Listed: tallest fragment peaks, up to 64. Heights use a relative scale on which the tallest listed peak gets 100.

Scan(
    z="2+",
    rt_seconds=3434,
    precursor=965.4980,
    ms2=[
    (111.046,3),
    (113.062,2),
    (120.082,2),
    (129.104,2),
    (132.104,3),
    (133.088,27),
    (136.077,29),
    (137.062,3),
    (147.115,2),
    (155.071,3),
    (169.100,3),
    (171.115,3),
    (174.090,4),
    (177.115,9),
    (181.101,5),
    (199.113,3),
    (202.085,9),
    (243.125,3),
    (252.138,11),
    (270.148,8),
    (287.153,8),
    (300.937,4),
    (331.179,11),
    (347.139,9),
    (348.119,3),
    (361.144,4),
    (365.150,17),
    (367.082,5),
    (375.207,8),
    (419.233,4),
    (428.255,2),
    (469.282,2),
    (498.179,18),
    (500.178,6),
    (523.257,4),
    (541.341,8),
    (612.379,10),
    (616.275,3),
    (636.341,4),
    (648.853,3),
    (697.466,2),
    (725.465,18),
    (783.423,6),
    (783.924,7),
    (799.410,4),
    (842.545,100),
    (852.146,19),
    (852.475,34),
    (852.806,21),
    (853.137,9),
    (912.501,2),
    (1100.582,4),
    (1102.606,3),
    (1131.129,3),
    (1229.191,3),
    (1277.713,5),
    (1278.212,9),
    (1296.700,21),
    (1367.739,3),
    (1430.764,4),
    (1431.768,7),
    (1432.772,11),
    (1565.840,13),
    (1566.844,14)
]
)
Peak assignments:
m/z 147.115: y1
m/z 523.257: y4
m/z 636.341: y5
m/z 799.410: y6
m/z 912.501: y7
m/z 1100.582: y9
m/z 1296.700: y11
m/z 648.853: y11++
m/z 1367.739: y12
m/z 1565.840: y14
m/z 783.423: y14++
m/z 202.085: b2
m/z 365.150: b3
m/z 129.104: y1-H2O
m/z 347.139: b3-H2O
m/z 348.119: b3-NH3
m/z 616.275: b6-H2O
m/z 174.090: a2
m/z 252.138: internal PTA-H2O
m/z 270.148: internal PTA
m/z 375.207: internal LFN
m/z 120.082: imm F
m/z 136.077: imm Y
m/z 783.924: y14++ iso1
m/z 1566.844: y14 iso1
Rank 1: NSYPTAPVSTLYLFNDK
Match probability: 99%
PTMs: none | Elemental formula: C89H132N20O28 | Calculated mass: 1928.9520 Da | Share of listed intensity explained: 33% | Bond coverage: 10 of 16 | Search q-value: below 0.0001

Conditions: The sample: material: bacterial cells; medium: meat simulation medium; time: exponential growth phase. Cleaved with trypsin. Note that the data were acquired on Q Exactive HF-X with HCD fragmentation.